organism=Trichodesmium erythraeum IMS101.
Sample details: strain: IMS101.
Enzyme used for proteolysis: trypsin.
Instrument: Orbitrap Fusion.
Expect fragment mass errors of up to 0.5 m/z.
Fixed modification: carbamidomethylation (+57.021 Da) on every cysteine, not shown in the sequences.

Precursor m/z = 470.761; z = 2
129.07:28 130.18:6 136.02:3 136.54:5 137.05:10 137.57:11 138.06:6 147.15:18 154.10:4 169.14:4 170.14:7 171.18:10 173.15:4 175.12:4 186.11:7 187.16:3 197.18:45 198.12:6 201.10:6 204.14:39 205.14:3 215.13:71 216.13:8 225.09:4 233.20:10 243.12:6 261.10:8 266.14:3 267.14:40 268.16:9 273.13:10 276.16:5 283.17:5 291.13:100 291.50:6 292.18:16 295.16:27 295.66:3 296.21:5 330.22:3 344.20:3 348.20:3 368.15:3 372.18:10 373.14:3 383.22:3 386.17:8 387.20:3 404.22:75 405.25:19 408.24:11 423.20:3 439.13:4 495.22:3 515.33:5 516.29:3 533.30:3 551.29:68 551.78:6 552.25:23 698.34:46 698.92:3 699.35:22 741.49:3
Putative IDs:
#1 EIFFLSGK (99%)
Calculated monoisotopic mass: 939.5066 Da
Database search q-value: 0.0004
Precursor neutral mass: 939.507 Da
Order taken from the database: E1-I2
Interpreted peaks: 129.07 -> y1-H2O | 147.15 -> y1 | 186.11 -> y2-H2O | 204.14 -> y2 | 215.13 -> a2 | 225.09 -> b2-H2O | 243.12 -> b2 | 273.13 -> y3-H2O | 276.16 -> y5^2+ | 291.13 -> y3 | 372.18 -> b3-H2O | 373.14 -> b3-H2O isotope | 386.17 -> y4-H2O | 404.22 -> y4 | 405.25 -> y4 isotope | 533.30 -> y5-H2O | 551.29 -> y5 | 698.34 -> y6